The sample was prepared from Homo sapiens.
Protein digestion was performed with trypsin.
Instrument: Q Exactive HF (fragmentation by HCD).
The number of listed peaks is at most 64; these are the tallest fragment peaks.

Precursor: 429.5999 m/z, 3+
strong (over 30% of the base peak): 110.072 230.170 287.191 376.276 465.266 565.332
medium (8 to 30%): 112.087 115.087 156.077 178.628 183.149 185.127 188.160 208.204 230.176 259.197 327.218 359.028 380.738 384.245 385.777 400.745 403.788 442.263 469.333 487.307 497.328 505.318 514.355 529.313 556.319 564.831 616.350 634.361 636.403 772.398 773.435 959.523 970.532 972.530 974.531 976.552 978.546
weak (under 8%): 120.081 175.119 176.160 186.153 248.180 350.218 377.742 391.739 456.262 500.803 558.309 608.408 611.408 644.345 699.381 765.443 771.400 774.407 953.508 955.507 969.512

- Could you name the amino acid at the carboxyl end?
  K, lysine.

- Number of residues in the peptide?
  It contains 7 residues.

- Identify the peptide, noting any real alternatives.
  1) (tmt)-GPLREEK(tmt) (confidence 99%)

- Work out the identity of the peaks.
  Imm-R-NH3: 112.09
intact tag: 230.17
a1+: 259.20
b1+: 287.19
b4++: 327.22
y1+: 376.28
b2+: 384.25
b5++: 391.74
b6++: 456.26
a3+: 469.33
y2-H2O+: 487.31
b3+: 497.33
y6++: 500.80
y2+: 505.32
y3-H2O+: 616.35
y3+: 634.36
b4-NH3+: 636.40
b5-NH3+: 765.44
y4-NH3+: 773.44

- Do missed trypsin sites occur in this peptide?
  Missed cleavage count: 1; located after R4.